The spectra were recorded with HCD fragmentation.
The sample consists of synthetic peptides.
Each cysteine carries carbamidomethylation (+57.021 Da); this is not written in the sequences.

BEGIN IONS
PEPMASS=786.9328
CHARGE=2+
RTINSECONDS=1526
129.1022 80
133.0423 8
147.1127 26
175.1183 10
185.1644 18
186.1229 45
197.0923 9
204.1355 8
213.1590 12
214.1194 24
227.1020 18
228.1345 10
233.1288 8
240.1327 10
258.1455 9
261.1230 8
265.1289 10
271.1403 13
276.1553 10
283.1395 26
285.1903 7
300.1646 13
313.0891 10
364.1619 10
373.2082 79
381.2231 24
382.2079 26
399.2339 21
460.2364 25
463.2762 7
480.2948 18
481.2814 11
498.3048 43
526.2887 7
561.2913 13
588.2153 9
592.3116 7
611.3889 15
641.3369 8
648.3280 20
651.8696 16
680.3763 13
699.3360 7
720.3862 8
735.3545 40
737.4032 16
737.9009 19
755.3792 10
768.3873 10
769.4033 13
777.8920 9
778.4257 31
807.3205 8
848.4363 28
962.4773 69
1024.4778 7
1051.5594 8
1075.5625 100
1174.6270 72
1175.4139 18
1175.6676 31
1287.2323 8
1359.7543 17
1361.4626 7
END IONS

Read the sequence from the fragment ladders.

With a charge of 2+, the precursor at m/z 786.9328 amounts to 1571.851 Da as a neutral molecule.

We read the y series from the C-terminus, starting from water plus a proton (19.018):
y1 147.1127: +128.0949 = K
y2 276.1553: +129.0426 = E
y3 373.2082: +97.0529 = P
y4 460.2364: +87.0282 = S
y5 561.2913: +101.0549 = T
y6 648.3280: +87.0367 = S
y7 735.3545: +87.0265 = S
y8 848.4363: +113.0818 = L/I
y9 962.4773: +114.0410 = N
y10 1075.5625: +113.0852 = L/I
y11 1174.6270: +99.0645 = V
y13 1359.7543: +185.1273 = a gap that could be G + K
What is left from the last y ion to MH+: 213.10 = a gap that could be G + R, or N + V

For the b series, read from the N-terminus and start from a proton (1.007):
b2 214.1194: +213.1121 = a gap that could be G + R, or N + V
b3 271.1403: +57.0209 = G
b4 399.2339: +128.0936 = K
b5 498.3048: +99.0709 = V
b6 611.3889: +113.0841 = L/I

The steps fix (213.1121 Da)GKVLNLSSTSPEK, where a mass stands for residues that they leave open. L stands for leucine or isoleucine, which have the same mass.

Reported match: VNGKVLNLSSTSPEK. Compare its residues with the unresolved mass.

The gap of 213.1121 is VN, calculated 213.111.
Total: 1571.852 Da calculated, 1571.851 Da from the precursor.

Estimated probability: 99%
Annotation: y1-H2O 129.1022 | y1 147.1127 | VL-CO internal 185.1644 | a2 186.1229 | b2-NH3 197.0923 | VL internal 213.1590 | b2 214.1194 | PE internal 227.1020 | LN internal 228.1345 | y2-H2O 258.1455 | b3 271.1403 | y2 276.1553 | GKV internal 285.1903 | NGK internal 300.1646 | y3 373.2082 | b4-H2O 381.2231 | b4-NH3 382.2079 | b4 399.2339 | y4 460.2364 | b9^2 463.2762 | b5-H2O 480.2948 | b5-NH3 481.2814 | b5 498.3048 | y5 561.2913 | b12-NH3^2 592.3116 | b6 611.3889 | y6 648.3280 | y12^2 651.8696 | y13^2 680.3763 | y7 735.3545 | y14^2 737.4032 | y14^2 13C 737.9009 | prec-NH3^2 778.4257 | y8 848.4363 | y9 962.4773 | y10 1075.5625 | y11 1174.6270 | y13 1359.7543